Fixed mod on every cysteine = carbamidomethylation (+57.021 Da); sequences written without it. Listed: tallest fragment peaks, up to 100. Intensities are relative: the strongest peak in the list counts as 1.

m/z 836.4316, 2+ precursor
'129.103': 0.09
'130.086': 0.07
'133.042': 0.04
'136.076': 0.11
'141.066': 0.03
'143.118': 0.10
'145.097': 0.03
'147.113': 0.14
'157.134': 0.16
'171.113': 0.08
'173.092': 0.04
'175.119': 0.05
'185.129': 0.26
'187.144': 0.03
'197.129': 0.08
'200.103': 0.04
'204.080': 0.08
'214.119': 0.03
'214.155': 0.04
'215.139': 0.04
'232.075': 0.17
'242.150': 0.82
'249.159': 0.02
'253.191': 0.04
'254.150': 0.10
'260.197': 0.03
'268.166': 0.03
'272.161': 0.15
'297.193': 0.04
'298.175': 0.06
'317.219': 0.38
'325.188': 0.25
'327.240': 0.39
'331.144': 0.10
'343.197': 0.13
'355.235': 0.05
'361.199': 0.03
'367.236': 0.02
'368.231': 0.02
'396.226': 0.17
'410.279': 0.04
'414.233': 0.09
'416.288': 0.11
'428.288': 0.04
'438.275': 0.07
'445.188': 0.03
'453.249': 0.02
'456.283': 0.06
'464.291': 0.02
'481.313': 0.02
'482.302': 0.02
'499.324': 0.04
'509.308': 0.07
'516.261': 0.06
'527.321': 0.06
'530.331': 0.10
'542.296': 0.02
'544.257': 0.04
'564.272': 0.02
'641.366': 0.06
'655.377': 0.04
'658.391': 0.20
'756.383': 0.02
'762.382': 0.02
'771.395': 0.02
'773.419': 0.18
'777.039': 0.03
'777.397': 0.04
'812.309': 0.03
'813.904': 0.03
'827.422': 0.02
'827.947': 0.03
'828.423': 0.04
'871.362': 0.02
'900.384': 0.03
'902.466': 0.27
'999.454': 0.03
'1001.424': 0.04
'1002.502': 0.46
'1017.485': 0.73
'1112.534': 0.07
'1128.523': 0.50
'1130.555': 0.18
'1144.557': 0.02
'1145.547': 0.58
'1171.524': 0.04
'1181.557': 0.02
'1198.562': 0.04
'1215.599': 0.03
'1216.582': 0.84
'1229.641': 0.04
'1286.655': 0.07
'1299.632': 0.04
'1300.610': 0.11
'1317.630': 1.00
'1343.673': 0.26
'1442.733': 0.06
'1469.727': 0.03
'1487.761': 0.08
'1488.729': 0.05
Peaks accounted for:
1317.630  y(12)
1216.582  y(11)
242.150  b(3)
1017.485  y(9)
1145.547  y(10)
1128.523  y(10)-NH3
327.240  a(4)
317.219  y(3)
902.466  y(8)
185.129  b(2)
658.391  y(6)
773.419  y(7)
157.134  a(2)
272.161  internal GLT
147.113  y(1)
343.197  internal AGLT
416.288  y(4)
1300.610  y(12)-NH3
143.118  internal GL-CO
254.150  internal GLT-H2O
530.331  y(5)
129.103  y(1)-H2O
414.233  internal LTAQ
171.113  internal GL
197.129  internal LT-H2O
438.275  b(5)-H2O
130.086  y(1)-NH3
509.308  b(6)-H2O
456.283  b(5)
527.321  b(6)
641.366  y(6)-NH3
355.235  b(4)
200.103  internal AQ
655.377  b(7)
428.288  a(5)
499.324  a(6)
214.155  a(3)
173.092  internal TA
215.139  internal LT
1299.632  y(12)-H2O
1198.562  y(11)-H2O
260.197  y(2)
214.119  internal NV
1469.727  y(14)-H2O
145.097  internal TA-CO
187.144  internal LT-CO
564.272  y(10)-H2O++
756.383  y(7)-NH3
827.422  prec-H2O++
Assignment: LAGLTAQN[Deamidated]EDQNVGIK, probability 0.99
Modified residues: deamidation on N8 | Molecular formula: C70H118N20O27 | Calculated monoisotopic mass: 1670.8475 Da | Intensity explained: 72% | Backbone bonds with an ion: 14 of 15 | Order not shown by the fragments: L1-A2

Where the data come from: This sample is of Enterobacter cloacae origin. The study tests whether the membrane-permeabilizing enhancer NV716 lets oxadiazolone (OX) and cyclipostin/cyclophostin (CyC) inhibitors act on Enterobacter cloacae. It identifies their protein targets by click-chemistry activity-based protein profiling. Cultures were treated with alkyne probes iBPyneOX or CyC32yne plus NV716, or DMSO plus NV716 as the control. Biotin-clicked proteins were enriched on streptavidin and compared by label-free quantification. The sample: strain: ATCC 23355; material: cell lysate; extract: streptavidin enrichment of click-labelled proteins. Digested with trypsin. Spectrometer: Q Exactive Plus. Fragments with a clear isotope pattern were recalculated as singly charged ions.